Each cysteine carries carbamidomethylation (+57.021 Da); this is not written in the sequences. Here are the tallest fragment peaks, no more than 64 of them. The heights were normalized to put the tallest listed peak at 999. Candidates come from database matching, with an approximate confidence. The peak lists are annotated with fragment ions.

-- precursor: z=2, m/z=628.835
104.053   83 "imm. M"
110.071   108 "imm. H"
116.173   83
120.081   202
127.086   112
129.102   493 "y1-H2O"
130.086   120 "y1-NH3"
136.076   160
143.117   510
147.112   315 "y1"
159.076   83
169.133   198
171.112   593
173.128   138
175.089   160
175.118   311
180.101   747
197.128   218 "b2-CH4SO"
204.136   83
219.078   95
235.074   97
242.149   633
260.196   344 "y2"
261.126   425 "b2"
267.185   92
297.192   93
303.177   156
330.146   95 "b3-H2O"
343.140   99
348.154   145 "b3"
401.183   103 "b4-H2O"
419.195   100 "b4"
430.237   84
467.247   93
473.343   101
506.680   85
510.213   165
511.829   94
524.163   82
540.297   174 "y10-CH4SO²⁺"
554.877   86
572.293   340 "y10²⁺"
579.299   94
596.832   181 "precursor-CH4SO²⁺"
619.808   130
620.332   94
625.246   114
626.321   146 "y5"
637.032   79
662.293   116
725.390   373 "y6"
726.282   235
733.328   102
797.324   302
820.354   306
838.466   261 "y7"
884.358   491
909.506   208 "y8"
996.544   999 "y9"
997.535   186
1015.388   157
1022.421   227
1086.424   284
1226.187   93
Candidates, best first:
  IM[Oxidation]SAIVNHDLK [99%]
Modifications: oxidation on M2
Formula: C54H93N15O17S
Theoretical neutral mass: 1255.6595 Da
Share of listed intensity explained: 38%
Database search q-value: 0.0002
Observed mass: 1255.655 Da
Order not fixed by the main ion series: N7-D9
Likely also present: AVAMSATDGM[Oxidation]MR (2+), giving b2 171.112, y1 175.118, b3 242.149, y4 510.213, y6 726.282, y7 797.324, y8 884.358

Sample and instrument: Sample: Marchantia polymorpha. Conditions of this sample: run type: fraction series; material: thallus with rhizoids; pooled conditions: Tak-1, Tak-2, Mpfer-1, Mpmri-1; extract: strong cation exchange fractionation; fraction: SCX fraction 8. Protease: trypsin. These are HCD spectra acquired on Q Exactive Plus.